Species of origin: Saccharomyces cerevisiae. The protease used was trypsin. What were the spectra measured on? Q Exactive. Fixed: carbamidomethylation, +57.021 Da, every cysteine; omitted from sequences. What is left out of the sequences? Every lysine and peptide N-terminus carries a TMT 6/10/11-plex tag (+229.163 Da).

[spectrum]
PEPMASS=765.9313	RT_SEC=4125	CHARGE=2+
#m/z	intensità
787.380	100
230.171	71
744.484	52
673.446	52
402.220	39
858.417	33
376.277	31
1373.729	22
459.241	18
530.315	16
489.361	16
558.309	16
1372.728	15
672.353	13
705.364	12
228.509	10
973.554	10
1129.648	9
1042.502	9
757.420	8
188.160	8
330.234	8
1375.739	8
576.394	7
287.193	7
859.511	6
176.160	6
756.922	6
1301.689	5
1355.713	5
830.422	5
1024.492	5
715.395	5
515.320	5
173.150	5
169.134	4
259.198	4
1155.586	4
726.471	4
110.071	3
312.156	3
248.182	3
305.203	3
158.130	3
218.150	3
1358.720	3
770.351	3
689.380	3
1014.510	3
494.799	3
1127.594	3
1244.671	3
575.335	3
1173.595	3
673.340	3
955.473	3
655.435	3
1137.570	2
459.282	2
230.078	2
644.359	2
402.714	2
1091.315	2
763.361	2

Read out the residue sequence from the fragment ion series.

Since the precursor at m/z 765.9313 has charge 2+, its neutral mass is 1529.848 Da.

Start at 19.018 (water plus a proton) and follow the y series from the C-terminus:
y1 376.277: +357.259 = K(+229.16)
y2 489.361: +113.084 = L/I
y3 576.394: +87.033 = S
y4 673.446: +97.052 = P
y5 744.484: +71.038 = A
y6 859.511: +115.027 = D
y7 973.554: +114.043 = N
y? 1129.648: +156.094 = a gap, perhaps R, or G + V
y? 1244.671: +115.023 = D
Step from the last y ion to MH+: 286.18 = G with the terminal +229.16

b fragments, read from the N-terminus, starting with one proton (1.007):
b1 287.193: +286.186 = G with the terminal +229.16
b2 402.220: +115.027 = D
b3 459.241: +57.021 = G
b4 558.309: +99.068 = V
b5 672.353: +114.044 = N
b6 787.380: +115.027 = D
b7 858.417: +71.037 = A
b8 955.473: +97.056 = P
b9 1042.502: +87.029 = S
b10 1155.586: +113.084 = L/I
Mass difference, last b ion to MH+ minus H2O: 357.26 = K(+229.16)

So the match is GDGVNDAPSLK, and its mass works out to 1529.846 Da. Note that the steps do not separate L from I.

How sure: 99%
Annotated peaks:
376.277 → y1
489.361 → y2
576.394 → y3
673.446 → y4
744.484 → y5
859.511 → y6
973.554 → y7
1129.648 → y9
1244.671 → y10
287.193 → b1
402.220 → b2
459.241 → b3
558.309 → b4
672.353 → b5
787.380 → b6
858.417 → b7
955.473 → b8
1042.502 → b9
1155.586 → b10
655.435 → y4-H2O
726.471 → y5-H2O
770.351 → b6-NH3
1024.492 → b9-H2O
1137.570 → b10-H2O
259.198 → a1
530.315 → a4
644.359 → a5
830.422 → a7
1014.510 → a9
1127.594 → a10
756.922 → p-H2O^2
757.420 → p-NH3^2
230.078 → int(ND)
230.171 → cleaved tag